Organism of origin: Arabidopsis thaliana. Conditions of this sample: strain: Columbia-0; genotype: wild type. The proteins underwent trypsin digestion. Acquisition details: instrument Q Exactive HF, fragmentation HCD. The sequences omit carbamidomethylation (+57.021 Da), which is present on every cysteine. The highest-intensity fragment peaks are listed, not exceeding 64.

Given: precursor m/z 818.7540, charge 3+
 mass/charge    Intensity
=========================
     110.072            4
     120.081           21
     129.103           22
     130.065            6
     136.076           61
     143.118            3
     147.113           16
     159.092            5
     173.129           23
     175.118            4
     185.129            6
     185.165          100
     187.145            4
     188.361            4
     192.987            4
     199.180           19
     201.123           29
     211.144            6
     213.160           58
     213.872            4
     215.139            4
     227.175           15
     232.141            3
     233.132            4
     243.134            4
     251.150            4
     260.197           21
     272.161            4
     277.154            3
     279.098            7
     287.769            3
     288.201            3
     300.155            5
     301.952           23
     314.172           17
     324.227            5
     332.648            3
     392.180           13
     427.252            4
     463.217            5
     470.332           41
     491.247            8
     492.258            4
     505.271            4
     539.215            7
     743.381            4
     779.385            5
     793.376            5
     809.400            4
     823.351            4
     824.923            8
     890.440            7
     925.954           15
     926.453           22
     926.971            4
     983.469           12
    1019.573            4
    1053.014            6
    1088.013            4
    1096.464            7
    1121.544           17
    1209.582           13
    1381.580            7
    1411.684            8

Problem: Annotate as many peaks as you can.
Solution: 185.17 = a2+, 136.08 = Imm-Y, 213.16 = b2+, 470.33 = y4+, 926.45 = y17++ 13C, 129.10 = y1-H2O+, 260.20 = y2+, 199.18 = IL-CO internal, 1121.54 = y20++, 147.11 = y1+, 925.95 = y17++, 227.18 = IL internal, 392.18 = YDI internal, 824.92 = y15++, 491.25 = b4+, 279.10 = YD internal, 890.44 = y16++, 185.13 = IA internal, 211.14 = LP internal, 300.16 = DIA internal, 324.23 = LPI internal, 463.22 = YDIA internal, 743.38 = y14++, 1019.57 = y9+, 110.07 = Imm-H, 187.15 = y3++, 277.15 = YL internal

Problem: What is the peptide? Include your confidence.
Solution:
* LVYDIAMYSGANHSADYLPILK (99%)

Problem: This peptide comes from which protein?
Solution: Cytochrome P450 81F1 (CYP81F1, O65790), residues 212 to 233 (other genes whose proteins hold it: 3).

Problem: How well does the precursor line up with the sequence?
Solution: +4.1 ppm, based on a calculated m/z of 818.7506.

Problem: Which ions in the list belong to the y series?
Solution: y1, y2, y3, y4, y9, y14, y15, y16, y17 and y20.

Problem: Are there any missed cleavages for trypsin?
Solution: Missed sites: 0.